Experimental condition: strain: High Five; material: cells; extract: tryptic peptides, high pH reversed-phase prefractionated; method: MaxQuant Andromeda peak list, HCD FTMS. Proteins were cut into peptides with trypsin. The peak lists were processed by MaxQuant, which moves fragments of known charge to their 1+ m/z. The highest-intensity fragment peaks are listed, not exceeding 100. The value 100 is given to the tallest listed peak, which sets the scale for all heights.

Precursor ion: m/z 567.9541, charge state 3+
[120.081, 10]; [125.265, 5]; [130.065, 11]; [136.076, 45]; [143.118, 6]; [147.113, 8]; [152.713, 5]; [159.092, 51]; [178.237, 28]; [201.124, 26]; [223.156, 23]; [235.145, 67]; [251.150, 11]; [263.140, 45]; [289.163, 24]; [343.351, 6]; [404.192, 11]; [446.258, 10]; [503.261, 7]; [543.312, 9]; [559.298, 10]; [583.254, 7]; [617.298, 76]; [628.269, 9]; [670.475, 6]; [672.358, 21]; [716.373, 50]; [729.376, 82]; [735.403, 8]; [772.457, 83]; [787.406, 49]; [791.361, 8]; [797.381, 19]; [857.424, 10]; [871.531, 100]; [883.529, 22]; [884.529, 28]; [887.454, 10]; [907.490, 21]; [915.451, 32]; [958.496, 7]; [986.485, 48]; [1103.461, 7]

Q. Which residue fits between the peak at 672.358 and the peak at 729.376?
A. A difference of 57.018 is observed; it matches glycine (G), residue mass 57.021.

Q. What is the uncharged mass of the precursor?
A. Multiplying (m/z − 1.00728) by 3 gives a neutral mass of 1700.840 Da.

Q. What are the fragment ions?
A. 159.09: immonium W; 289.16: y2; 404.19: y3; 503.26: y4; 543.31: b5; 617.30: y5; 672.36: b6; 716.37: y6; 729.38: b7; 787.41: y7; 915.45: b8; 958.50: a9; 986.49: b9

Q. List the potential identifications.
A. RMAALEGWAVNVDNR
Probability: 99%

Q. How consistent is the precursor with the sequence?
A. The deviation from the calculated m/z of 567.9545 is -0.7 ppm.

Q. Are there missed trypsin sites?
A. The number of missed sites is 1: after R1.

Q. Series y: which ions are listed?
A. y2, y3, y4, y5, y6 and y7.